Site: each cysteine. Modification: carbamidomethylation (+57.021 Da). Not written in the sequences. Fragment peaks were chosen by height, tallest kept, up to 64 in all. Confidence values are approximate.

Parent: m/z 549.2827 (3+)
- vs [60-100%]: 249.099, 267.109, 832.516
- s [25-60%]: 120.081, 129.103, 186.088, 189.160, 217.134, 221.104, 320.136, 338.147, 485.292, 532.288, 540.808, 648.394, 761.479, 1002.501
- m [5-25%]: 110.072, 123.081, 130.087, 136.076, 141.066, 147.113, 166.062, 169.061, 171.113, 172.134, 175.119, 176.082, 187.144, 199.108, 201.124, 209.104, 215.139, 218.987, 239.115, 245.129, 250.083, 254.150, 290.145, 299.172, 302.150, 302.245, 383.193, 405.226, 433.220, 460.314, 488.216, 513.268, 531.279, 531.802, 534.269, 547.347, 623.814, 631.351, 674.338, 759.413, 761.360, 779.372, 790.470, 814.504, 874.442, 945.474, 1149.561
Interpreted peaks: F immonium 120.081, b2-NH3 169.061, y1 175.119, b2 186.088, y2 290.145, b3 299.172, int PFG 302.150, b4-NH3 383.193, int PFGAD 488.216, y3 532.288, y10 2+ 623.814, y4 631.351, y11 2+ 674.338, y5 759.413, y6 874.442, y7 945.474, y8 1002.501, y9 1149.561
Top candidate: ANITPFGADQVK[GG]DR
Reliability: 0.99
Other possibilities: none close
Mods: a diglycine remnant of ubiquitin on K12; Calculated monoisotopic mass: 1644.8220 Da; Error: +2.6 ppm; Matched intensity: 23%; Bond coverage: 12 of 13; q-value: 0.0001; Protein match: Solute carrier family 15 member 4 (SLC15A4, Q8N697); Position in protein: 173-186; Precursor neutral mass: 1644.826 Da; Order not fixed by the main ion series: A1-N2

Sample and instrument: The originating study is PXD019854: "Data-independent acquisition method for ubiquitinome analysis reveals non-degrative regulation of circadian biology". Sample: Homo sapiens. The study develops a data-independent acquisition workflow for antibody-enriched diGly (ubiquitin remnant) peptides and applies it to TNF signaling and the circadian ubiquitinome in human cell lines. The sample was digested using trypsin. MS/MS on Q Exactive, fragmentation by HCD.